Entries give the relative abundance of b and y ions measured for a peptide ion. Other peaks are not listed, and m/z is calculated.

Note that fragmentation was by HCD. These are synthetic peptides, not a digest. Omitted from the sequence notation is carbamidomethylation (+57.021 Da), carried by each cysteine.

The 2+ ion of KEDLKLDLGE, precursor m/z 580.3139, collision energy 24
148.06	417	y1
205.08	622	y2
258.14	172	b2
318.17	459	y3
364.22	38	b6^2
373.17	449	b3
421.73	217	b7^2
433.19	184	y4
478.28	999	b8^2
486.26	386	b4
506.79	465	b9^2
546.28	204	y5
614.35	314	b5
674.37	253	y6
727.43	216	b6
787.46	313	y7
842.46	356	b7
902.48	542	y8
955.55	200	b8
1012.57	102	b9
1031.53	800	y9

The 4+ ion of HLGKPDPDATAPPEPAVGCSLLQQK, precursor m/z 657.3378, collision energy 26
147.11	196	y1
251.15	100	b2
275.17	58	y2
403.23	79	y3
508.59	85	b15^3
516.31	100	y4
516.78	113	y9^2
552.28	541	b11^2
584.30	59	b18^3
600.82	408	y11^2
713.85	999	b14^2
716.43	91	y6
762.38	51	b15^2
762.40	51	y14^2
797.90	263	b16^2
847.43	63	b17^2
875.94	49	b18^2
876.46	127	y7
933.48	457	y8
1032.55	184	y9
1103.55	316	b11
1200.64	148	y11

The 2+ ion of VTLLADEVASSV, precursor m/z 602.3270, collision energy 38
118.09	485	y1
201.12	374	b2
205.12	999	y2
292.15	106	y3
314.21	134	b3
427.29	134	b4
498.33	70	b5
613.36	122	b6
742.40	283	b7
841.47	49	b8

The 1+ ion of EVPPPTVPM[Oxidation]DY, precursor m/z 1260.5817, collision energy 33
182.08	13	y1
229.12	67	b2
297.11	23	y2
326.17	38	b3
423.22	29	b4
444.14	112	y3
520.28	7	b5
541.20	999	y4
621.32	275	b6
640.26	91	y5
720.39	183	b7
838.37	109	y7
935.42	412	y8
1032.47	820	y9

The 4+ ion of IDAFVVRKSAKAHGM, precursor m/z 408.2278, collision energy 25
150.06	23	y1
207.08	35	y2
229.12	60	b2
277.15	7	y8^3
300.16	8	b3
344.14	25	y3
351.17	15	y7^2
395.23	27	y11^3
415.18	9	y4
444.25	274	y12^3
467.93	354	y13^3
475.28	8	b13^3
493.27	31	y9^2
494.28	14	b14^3
506.27	999	y14^3
542.81	201	y10^2
592.34	410	y11^2
665.87	457	y12^2
701.39	13	y13^2

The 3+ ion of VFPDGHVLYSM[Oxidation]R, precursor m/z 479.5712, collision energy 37
175.12	861	y1
247.14	329	b2
322.15	60	y2
409.19	616	y3
461.23	153	y7^2
489.74	134	y8^2
547.26	152	y9^2
572.25	695	y4
595.78	236	y10^2
685.33	999	y5
784.40	550	y6
921.46	32	y7
978.48	61	y8
1093.51	56	y9

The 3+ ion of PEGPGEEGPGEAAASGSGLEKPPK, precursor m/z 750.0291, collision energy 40
147.11	103	y1
171.11	37	y3^2
227.10	114	b2
244.17	381	y2
284.12	441	b3
341.22	999	y3
381.18	37	b4
384.73	29	y7^2
428.25	32	y8^2
438.20	61	b5
456.76	29	y9^2
469.31	131	y4
500.28	24	y10^2
567.24	231	b6
598.36	72	y5
696.28	146	b7
753.30	210	b8
768.46	53	y7
855.49	44	y8
907.38	109	b10
912.51	89	y9
999.55	119	y10
1036.42	165	b11
1070.58	70	y11
1107.46	68	b12
1141.62	49	y12
1178.50	45	b13
1212.66	39	y13